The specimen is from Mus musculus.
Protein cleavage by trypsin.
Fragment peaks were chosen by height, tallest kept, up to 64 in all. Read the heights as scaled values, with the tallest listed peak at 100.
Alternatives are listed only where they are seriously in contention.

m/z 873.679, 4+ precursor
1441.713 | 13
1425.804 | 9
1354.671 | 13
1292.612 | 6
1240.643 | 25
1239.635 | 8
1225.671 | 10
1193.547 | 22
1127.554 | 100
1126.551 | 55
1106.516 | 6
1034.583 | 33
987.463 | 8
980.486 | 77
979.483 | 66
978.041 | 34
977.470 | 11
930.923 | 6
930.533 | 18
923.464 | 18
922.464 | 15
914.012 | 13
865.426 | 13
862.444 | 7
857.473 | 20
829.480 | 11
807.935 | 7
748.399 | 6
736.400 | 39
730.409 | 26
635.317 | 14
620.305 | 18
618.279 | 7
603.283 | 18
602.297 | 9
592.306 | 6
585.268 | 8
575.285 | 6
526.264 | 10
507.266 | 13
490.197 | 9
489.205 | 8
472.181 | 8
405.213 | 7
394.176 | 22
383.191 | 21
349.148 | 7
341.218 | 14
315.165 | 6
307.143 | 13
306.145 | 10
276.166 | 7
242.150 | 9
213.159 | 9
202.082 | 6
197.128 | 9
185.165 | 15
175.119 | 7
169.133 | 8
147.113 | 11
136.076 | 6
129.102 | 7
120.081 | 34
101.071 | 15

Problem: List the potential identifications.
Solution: VLQYLQQETQATHC[Carbamidomethyl]C[Carbamidomethyl]LLLVSEDNLQLSC[Carbamidomethyl]K (99%)

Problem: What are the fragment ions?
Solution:
imm. Q 101.07
y1-H2O 129.10
imm. Y 136.08
y1 147.11
a2 185.17
b2 213.16
y2 307.14
b3 341.22
y3 394.18
y5 635.32
y6 748.40
y7 862.44
b15^2+ 930.92
y8 977.47
b16^2+ 987.46
y9 1106.52
y10 1193.55
y11 1292.61
Looks chimeric with: SAFSNLFGGEPLSYTR (2+, m/z 873.43): y1 175.12, y2 276.17, b3 306.15, y4 526.26, b6 620.31, y6 736.40, y8 922.46, y9 979.48, y10 1126.55, y11 1239.64